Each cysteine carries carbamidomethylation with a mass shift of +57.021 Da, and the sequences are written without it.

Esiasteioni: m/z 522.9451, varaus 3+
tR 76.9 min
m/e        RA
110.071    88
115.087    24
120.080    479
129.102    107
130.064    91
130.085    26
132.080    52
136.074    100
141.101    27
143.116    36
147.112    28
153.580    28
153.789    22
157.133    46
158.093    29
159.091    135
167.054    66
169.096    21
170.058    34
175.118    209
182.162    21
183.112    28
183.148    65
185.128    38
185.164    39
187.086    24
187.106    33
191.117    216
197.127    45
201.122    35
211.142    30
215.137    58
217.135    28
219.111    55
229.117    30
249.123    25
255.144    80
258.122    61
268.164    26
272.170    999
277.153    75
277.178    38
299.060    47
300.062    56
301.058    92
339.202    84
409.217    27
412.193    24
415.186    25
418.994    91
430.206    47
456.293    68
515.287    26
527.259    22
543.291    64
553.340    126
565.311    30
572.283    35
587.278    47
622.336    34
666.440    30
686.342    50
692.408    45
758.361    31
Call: WAITAPLQVEADPR
Probability: 90%
PTMs: none
Calculated mass: 1565.8202 Da
Error: -4.3 ppm
Bonds covered: 6 of 13
Protein: DUF4340 domain-containing protein (NITMOv2_1172, A0A0K2G9H5)
Residues: 71-84
Stretches of unproven order: W1-A2, I3-A5, P6-Q8, E10-D12
Annotated peaks: y1 at 175.118 | y2 at 272.170 | y5 at 587.278 | y6 at 686.342 | b2 at 258.122 | b5 at 543.291 | y1-17 at 158.093 | y2-17 at 255.144 | b6-18 at 622.336 | int PLQ at 339.202 | W immonium at 159.091

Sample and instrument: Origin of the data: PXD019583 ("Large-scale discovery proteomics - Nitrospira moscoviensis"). This sample is of Nitrospira moscoviensis origin. Enzyme used for proteolysis: trypsin. Acquired on Q Exactive.